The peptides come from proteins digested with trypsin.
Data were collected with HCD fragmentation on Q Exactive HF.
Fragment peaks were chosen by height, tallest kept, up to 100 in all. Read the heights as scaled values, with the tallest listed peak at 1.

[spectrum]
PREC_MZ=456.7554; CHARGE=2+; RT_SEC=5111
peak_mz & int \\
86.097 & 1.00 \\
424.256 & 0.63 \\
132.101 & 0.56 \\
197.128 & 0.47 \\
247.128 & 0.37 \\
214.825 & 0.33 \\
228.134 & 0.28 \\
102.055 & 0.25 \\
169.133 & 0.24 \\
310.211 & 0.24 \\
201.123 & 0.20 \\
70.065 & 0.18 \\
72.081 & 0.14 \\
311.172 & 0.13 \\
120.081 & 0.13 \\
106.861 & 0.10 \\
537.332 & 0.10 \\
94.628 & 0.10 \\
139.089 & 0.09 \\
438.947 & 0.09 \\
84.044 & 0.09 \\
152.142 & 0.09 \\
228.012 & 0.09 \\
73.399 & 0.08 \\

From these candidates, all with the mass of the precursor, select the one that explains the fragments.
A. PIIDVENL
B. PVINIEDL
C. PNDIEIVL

Answer: B, PVINIEDL. In terms of matched b and y ions, the counts are 1 for A, 6 for B and 1 for C.

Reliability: very high, 99%
What each peak is: imm P = 70.07, imm V = 72.08, imm E-H2O = 84.04, imm L/I = 86.10, imm E = 102.06, y1 = 132.10, a2 = 169.13, b2 = 197.13, internal IN = 228.13, y2 = 247.13, b3 = 310.21, b4 = 424.26, b5 = 537.33